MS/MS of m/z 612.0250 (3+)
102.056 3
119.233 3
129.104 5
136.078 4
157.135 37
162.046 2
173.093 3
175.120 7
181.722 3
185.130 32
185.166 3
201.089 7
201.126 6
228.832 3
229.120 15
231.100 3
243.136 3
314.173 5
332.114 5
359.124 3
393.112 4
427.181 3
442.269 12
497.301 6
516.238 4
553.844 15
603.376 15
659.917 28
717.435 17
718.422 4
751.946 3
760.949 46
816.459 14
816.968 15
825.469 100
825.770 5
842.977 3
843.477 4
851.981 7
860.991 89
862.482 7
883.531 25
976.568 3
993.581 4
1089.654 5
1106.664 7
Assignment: IAESDLVITTYALLRR [high, 99%]
Molecular formula: C82H140N22O25; Precursor error: +9.4 ppm; Share of listed intensity explained: 84%; Bond coverage: 9 of 15; Neutral mass: 1833.053 Da; Order not shown by the fragments: T9-R15
What each peak is: 102.06 -> immonium E; 136.08 -> immonium Y; 157.14 -> a2+; 173.09 -> internal AE-CO; 175.12 -> y1+; 185.13 -> b2+; 201.09 -> internal AE; 201.13 -> internal DL-CO; 229.12 -> internal DL; 314.17 -> b3+; 332.11 -> internal ESD; 497.30 -> y8++; 516.24 -> b5+; 553.84 -> y9++; 603.38 -> y10++; 659.92 -> y11++; 717.44 -> y12++; 751.95 -> y13-H2O++; 760.95 -> y13++; 816.46 -> y14-H2O++; 816.97 -> y14-NH3++; 825.47 -> y14++; 851.98 -> y15-H2O++; 860.99 -> y15++; 976.57 -> y8-NH3+; 993.58 -> y8+; 1089.65 -> y9-NH3+; 1106.66 -> y9+

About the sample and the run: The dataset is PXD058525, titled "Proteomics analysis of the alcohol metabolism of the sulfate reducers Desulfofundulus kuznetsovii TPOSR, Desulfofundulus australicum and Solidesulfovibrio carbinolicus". The digesting enzyme was trypsin. The spectra come from Orbitrap Exploris 480, and fragmentation was by HCD.